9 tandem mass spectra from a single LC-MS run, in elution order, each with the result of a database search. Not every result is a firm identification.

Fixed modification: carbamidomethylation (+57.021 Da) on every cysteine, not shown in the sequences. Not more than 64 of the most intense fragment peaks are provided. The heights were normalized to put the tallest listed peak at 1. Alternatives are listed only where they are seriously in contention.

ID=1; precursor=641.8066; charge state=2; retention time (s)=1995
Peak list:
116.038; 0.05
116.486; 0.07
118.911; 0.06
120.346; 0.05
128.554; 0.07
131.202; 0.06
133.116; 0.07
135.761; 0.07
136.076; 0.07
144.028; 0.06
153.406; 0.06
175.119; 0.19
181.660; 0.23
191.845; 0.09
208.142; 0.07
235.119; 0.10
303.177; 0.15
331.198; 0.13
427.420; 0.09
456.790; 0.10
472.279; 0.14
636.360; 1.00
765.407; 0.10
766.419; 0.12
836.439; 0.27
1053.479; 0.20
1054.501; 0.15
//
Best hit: LDGCAEPHVQR with an M+1 precursor
Match confidence: secure
Labelled peaks: y5 636.360; y7 836.439; y9 1053.479; y1 175.119; y2 303.177; y6 765.407; int PH 235.119

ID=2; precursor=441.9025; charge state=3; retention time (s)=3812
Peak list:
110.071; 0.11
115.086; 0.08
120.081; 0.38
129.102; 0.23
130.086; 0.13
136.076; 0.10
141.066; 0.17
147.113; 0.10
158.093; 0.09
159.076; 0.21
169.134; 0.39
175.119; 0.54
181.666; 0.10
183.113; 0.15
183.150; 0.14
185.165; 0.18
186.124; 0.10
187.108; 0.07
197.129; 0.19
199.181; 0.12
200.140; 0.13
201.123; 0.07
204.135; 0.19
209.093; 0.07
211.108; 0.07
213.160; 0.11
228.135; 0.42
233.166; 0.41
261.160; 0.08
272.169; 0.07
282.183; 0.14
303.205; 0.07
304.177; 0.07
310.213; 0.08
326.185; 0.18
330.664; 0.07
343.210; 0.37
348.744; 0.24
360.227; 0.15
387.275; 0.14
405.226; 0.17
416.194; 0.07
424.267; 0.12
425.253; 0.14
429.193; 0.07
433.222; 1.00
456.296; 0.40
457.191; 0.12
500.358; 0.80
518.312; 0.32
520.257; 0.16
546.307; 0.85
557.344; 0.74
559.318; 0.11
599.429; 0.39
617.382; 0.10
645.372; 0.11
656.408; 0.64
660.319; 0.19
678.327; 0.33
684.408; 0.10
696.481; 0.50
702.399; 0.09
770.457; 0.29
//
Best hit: RFELVGTCGVGK with an M+1 precursor
Match confidence: secure
Labelled peaks: b3 433.222; b4 546.307; imm(F) 120.081; y7 678.327; a4 518.312; y1-H2O 129.102; y2 204.135; y7-H2O 660.319; a3 405.226; y5 520.257; y4 360.227; y1-NH3 130.086; b5 645.372; a5 617.382; y2-H2O 186.124; y1 147.113; b6 702.399; y3 303.205; b2 304.177; y7-H2O^2+ 330.664; y2-NH3 187.108; b3-NH3 416.194

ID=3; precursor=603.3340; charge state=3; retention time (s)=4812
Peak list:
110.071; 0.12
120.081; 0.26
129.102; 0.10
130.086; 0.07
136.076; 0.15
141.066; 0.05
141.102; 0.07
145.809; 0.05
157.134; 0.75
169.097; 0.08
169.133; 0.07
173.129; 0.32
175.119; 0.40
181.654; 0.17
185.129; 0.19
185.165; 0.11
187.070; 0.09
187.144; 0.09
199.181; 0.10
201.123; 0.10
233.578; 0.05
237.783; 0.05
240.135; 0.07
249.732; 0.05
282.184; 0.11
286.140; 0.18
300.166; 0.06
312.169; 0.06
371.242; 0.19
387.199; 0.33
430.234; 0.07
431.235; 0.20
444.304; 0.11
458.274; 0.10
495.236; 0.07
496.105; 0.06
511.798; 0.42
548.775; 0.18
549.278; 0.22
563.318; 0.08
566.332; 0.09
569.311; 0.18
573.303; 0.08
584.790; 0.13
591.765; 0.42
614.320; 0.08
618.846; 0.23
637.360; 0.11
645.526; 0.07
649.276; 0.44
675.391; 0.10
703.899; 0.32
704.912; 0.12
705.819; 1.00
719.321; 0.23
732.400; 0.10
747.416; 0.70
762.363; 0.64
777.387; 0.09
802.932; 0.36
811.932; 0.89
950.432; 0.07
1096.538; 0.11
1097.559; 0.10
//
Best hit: AIESGLVDLNVHDLRR with an M+1 precursor
Match confidence: secure
Labelled peaks: y14^2+ 811.932; a2 157.134; y13^2+ 747.416; y8^2+ 511.798; y1 175.119; y14-H2O^2+ 802.932; y12^2+ 703.899; y10^2+ 618.846; b2 185.129; y9^2+ 569.311; imm(H) 110.071; y3 444.304; y11^2+ 675.391

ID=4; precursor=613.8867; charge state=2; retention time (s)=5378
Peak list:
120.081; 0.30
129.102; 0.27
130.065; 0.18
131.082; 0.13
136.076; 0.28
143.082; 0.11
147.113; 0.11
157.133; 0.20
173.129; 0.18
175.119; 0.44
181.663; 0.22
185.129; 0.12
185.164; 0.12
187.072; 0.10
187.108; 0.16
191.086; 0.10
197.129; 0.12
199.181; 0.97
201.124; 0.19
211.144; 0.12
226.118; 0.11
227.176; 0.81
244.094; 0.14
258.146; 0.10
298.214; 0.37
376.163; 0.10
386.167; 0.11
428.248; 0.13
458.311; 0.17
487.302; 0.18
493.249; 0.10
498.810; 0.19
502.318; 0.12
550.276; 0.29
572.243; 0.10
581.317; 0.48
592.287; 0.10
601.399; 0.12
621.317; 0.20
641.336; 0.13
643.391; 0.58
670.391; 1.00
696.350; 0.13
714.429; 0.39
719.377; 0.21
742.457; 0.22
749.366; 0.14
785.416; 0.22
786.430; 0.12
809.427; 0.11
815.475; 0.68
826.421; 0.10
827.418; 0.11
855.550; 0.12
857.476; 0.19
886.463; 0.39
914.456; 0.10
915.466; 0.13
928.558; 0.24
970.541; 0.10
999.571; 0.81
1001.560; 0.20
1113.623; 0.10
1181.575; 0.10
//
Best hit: LLALTAGVIQAR with an M+1 precursor
Match confidence: secure
Labelled peaks: a2 199.181; b2 227.176; y8 815.475; y6 643.391; y1 175.119; y7 714.429; b3 298.214; y9 928.558; y4 487.302

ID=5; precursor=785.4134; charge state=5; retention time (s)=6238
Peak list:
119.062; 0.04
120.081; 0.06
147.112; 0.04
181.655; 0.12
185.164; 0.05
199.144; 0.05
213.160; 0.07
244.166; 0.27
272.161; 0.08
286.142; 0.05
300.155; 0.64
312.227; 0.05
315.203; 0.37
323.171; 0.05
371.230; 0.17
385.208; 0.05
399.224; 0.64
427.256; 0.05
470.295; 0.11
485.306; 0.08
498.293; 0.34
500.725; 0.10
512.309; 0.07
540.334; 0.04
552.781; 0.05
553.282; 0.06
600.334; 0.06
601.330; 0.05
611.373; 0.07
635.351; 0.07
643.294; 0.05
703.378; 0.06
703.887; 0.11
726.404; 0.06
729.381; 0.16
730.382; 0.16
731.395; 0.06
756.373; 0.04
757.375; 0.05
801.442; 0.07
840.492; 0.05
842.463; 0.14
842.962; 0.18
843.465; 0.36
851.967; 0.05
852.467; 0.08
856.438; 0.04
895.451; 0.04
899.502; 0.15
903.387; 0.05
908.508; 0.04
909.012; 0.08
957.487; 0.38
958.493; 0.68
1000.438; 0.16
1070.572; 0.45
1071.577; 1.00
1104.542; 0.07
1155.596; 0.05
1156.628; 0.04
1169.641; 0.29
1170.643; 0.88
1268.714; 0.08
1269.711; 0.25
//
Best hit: IDEIRPAFIHVNPVTIPPQLAGAPVEFPPYDHDEK with an M+1 precursor
Match confidence: outside chance
Labelled peaks: b15-NH3^2+ 843.465; b15-H2O^2+ 842.962; y8 1000.438; b16-H2O^2+ 899.502; y8^2+ 500.725; b15^2+ iso1 852.467; b16^2+ iso1 909.012; b14^2+ 801.442; b12^2+ 703.378; imm(F) 120.081; b15^2+ 851.967; y7 903.387; b16^2+ 908.508; y1 147.112

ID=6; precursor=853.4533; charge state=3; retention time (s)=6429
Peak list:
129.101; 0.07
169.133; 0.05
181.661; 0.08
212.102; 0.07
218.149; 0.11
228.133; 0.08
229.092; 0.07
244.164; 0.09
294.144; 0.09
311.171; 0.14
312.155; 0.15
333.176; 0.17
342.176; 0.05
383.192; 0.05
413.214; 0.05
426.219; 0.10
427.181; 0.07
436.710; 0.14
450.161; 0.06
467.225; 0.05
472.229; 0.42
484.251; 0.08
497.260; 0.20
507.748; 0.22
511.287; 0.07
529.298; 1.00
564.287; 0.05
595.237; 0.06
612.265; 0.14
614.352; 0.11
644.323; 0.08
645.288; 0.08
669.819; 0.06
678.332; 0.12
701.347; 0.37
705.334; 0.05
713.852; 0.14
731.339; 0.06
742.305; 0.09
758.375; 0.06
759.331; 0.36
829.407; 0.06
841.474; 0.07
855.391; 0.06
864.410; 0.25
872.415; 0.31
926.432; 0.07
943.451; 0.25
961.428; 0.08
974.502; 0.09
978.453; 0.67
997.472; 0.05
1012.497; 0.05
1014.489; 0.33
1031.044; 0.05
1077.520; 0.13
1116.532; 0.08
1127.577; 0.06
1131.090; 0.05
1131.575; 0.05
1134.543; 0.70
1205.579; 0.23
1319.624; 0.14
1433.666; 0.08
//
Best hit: TPVEAIGVDLVAGADTSVAGVPELAGK with a sodium ion in place of a proton (+21.982 Da); the site is not settled
Match confidence: outside chance
Other candidates: PGPVARTAGTITDTAASVSSGTATGRR (outside chance); FDLLGLGM(ox)LSALHYAKDLVAEHK with an M+1 precursor (outside chance)
Labelled peaks under the best match: y14-NH3 1319.624; y6 614.352; y21^2+ 974.502; y9 841.474; y1-H2O 129.101; y24^2+ 1131.090; y22^2+ 1031.044

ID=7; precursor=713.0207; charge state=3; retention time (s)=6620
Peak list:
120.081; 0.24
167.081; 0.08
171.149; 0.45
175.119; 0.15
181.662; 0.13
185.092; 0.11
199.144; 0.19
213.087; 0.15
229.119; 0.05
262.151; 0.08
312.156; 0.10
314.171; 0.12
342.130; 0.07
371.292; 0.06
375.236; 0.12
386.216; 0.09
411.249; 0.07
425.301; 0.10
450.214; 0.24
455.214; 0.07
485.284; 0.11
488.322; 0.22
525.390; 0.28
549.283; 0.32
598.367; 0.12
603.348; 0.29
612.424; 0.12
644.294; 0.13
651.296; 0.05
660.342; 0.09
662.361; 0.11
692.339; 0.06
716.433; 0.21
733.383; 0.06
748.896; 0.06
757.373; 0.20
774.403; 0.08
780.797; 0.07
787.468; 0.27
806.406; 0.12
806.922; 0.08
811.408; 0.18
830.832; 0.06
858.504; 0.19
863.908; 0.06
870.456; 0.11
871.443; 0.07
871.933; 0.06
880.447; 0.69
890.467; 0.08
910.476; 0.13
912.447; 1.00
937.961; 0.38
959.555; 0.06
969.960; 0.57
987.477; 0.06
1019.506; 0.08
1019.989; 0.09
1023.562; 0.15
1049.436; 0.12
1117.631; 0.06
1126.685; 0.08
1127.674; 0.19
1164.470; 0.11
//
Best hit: VVDPDDIETLQDLIVGAM(ox)R + a sodium ion in place of a proton (+21.982 Da) (site open)
Match confidence: probable
Labelled peaks: y17^2+ 969.960; a2 171.149; y17-CH4SO^2+ 937.961; y5 549.283; y4 450.214; b2 199.144; y1 175.119; y6-CH4SO 598.367; b3 314.171; y14^2+ 806.406; y5-CH4SO 485.284; y6 662.361; int VDP 312.156; y4-CH4SO 386.216; y14-CH4SO^2+ 774.403; y13^2+ 748.896

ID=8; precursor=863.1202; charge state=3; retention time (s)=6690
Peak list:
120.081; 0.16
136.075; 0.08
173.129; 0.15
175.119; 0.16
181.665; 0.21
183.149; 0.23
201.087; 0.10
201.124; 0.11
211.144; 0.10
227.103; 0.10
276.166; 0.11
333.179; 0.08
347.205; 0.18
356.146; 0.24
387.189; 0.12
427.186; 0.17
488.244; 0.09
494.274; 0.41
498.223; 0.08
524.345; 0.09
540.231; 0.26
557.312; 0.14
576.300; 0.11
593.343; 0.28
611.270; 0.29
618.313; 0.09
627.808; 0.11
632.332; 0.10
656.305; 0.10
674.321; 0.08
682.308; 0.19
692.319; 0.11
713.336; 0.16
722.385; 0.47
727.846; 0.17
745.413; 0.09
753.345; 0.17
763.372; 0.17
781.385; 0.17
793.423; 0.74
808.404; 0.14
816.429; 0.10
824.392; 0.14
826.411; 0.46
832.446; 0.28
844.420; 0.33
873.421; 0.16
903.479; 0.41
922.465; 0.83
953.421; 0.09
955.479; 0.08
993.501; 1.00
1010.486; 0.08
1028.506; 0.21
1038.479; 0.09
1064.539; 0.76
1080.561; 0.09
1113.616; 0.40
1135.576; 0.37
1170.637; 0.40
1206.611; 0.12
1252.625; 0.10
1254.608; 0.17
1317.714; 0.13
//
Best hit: PISILCANAGTATFGPIASLDLAGEK
Match confidence: probable
Labelled peaks: y9 903.479; y12 1170.637; y11 1113.616; y8 832.446; a2 183.149; imm(F) 120.081; y11^2+ 557.312; y13 1317.714; y4-NH3 387.189; b2 211.144; y6 632.332; b13-H2O 1252.625; b5 524.345; b11-H2O 1080.561; y7 745.413; y3 333.179

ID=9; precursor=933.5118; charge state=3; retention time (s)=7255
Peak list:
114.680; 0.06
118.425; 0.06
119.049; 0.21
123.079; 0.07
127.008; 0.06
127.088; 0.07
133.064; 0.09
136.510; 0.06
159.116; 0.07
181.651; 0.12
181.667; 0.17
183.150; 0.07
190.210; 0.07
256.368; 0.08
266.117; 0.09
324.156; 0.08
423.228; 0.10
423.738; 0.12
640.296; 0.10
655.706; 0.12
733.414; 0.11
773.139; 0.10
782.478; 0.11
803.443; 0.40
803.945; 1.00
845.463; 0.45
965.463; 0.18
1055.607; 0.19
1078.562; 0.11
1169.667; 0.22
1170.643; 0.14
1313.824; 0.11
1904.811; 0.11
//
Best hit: SYPLASFGAALLPPELGGPLPAQFVQR with an M+2 precursor
Match confidence: uncertain
Labelled peaks: y15^2+ iso1 803.945; y7 845.463; y15^2+ 803.443; y9 1055.607; b10 965.463; b11 1078.562; y7^2+ 423.228; int PPE 324.156

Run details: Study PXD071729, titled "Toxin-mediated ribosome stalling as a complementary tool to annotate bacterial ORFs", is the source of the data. The analysed material came from Mycobacterium tuberculosis H37Rv. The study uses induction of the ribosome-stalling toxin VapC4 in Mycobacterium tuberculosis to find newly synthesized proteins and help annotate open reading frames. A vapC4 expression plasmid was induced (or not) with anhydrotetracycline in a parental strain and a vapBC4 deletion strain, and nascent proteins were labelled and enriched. Digestion protease: trypsin. MS used: Orbitrap Eclipse.